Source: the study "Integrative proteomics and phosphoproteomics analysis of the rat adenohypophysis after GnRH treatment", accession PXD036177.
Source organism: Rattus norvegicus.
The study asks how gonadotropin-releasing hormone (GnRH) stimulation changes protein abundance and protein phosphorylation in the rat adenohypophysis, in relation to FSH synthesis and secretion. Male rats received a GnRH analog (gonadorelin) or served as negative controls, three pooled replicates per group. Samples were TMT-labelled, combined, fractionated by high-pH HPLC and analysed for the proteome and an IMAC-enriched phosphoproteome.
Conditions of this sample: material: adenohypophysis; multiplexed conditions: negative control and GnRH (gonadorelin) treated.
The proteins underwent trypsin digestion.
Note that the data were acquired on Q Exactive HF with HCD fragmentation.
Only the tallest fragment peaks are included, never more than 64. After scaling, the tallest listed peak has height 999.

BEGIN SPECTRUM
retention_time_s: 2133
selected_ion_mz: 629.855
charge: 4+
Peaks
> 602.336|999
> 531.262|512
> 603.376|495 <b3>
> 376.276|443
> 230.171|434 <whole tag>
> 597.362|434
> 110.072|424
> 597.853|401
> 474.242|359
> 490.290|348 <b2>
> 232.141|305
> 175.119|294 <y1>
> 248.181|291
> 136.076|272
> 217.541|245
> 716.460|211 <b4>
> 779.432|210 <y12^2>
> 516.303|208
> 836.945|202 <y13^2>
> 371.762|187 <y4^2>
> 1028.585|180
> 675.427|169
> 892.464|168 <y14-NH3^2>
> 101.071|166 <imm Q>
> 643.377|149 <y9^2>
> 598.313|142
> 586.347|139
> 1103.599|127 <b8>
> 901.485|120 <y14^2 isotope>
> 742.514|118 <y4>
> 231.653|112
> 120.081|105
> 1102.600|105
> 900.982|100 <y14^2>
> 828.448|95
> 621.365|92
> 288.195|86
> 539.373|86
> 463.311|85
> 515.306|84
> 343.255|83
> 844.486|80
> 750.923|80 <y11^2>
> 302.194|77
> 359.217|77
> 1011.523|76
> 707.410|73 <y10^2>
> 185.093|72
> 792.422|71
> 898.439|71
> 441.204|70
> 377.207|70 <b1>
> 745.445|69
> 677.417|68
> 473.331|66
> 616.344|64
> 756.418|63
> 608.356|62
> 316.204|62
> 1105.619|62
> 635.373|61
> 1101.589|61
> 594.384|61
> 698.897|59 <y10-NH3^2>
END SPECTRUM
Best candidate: [TMT6plex]-M[Oxidation]ILIQDGSQNTNVDK[TMT6plex]PLR [99%]
Calculated monoisotopic mass: 2515.3834 Da | Explained intensity: 32% | Bond coverage: 11 of 17 | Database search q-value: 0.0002 | Protein's organism: Rattus norvegicus | Precursor neutral mass: 2515.391 Da